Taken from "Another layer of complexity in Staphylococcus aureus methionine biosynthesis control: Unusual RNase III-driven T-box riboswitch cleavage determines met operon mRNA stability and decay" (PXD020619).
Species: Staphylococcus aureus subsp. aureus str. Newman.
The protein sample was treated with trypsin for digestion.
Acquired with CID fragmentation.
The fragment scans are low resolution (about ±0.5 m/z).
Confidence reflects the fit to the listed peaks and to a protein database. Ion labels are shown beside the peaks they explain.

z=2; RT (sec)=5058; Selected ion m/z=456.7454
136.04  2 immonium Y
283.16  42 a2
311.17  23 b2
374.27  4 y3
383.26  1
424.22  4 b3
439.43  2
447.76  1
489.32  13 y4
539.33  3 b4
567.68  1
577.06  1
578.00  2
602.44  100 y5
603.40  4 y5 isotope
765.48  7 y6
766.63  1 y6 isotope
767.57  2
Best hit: FYLDLNK
Conf.: very high, 99%
Other candidates: nothing close
PTMs: none; Elemental formula: C44H65N9O12; Protein match: Aminotransferase, class V (NWMN_1616, A0A0H3K8Z8); Residues: 224-230; Protein's organism: Staphylococcus aureus; Observed mass: 911.476 Da; Order taken from the database: L5-K7